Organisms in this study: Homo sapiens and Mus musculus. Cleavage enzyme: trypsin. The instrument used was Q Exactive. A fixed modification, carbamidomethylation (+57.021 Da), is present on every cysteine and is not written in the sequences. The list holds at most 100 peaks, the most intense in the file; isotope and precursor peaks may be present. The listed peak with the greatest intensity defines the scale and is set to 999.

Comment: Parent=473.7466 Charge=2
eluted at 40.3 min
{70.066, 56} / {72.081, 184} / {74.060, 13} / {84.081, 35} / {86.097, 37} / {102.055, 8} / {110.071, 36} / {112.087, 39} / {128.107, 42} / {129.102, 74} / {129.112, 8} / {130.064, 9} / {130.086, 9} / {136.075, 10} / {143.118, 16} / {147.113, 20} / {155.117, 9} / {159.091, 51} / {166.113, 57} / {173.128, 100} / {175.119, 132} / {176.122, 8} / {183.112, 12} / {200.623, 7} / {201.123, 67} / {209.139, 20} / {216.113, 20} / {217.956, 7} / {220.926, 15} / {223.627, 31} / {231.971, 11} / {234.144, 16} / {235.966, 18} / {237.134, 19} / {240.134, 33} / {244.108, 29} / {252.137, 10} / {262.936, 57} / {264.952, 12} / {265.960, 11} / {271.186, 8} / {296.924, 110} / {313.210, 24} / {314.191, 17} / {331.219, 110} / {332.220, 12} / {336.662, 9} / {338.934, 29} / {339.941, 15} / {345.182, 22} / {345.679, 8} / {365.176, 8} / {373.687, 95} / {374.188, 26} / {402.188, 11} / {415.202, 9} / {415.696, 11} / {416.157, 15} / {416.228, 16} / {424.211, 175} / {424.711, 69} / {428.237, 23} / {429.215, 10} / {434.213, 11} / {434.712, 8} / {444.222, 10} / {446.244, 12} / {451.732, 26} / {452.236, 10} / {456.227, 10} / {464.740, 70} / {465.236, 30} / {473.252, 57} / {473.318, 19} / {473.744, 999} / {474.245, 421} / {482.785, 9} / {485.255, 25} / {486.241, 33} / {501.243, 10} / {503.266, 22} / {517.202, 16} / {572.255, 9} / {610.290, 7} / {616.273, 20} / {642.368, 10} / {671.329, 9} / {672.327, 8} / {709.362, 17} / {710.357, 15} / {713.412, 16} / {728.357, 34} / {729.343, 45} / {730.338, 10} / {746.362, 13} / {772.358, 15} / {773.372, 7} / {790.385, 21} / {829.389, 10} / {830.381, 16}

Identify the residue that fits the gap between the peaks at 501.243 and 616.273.
The peaks are 115.030 apart, matching asparagine (N) with deamidation with residue mass 115.027.

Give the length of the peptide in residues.
Peptide length = 8 residues.

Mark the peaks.
immonium V 72.081, immonium T 74.060, immonium R-NH3 112.087, immonium R 129.112, immonium W 159.091, a2 173.128, y1 175.119, y1 M+1 176.122, b2-H2O 183.112, b2 201.123, internal GW-CO 216.113, b3-H2O 240.134, internal GW 244.108, y4++ 252.137, y2-H2O 313.210, y2-NH3 314.191, y2 331.219, y2 M+1 332.220, y5-NH3++ 336.662, y6-NH3++ 365.176, y6++ 373.687, y6++ M+1 374.188, y7-H2O++ 415.202, y7-NH3++ 415.696, internal GWGN(deam) 416.157, a4 416.228, y7++ 424.211, y7++ M+1 424.711, y3-H2O 428.237, y3-NH3 429.215, b4 444.222, y3 446.244, prec-H2O++ 464.740, prec-NH3++ 465.236, prec++ 473.744, prec++ M+1 474.245, y4-H2O 485.255, y4-NH3 486.241, b5 501.243, y4 503.266, b6 616.273, y6-NH3 729.343, y6 746.362, y7-NH3 830.381

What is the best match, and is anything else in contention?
{"VTGWGN(deam)RR": "secure, 99%"}

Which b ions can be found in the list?
b2, b4, b5 and b6.

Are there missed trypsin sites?
Count: 1. Location: after R7.

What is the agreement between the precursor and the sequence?
m/z (calc) = 473.7463; error = +0.6 ppm.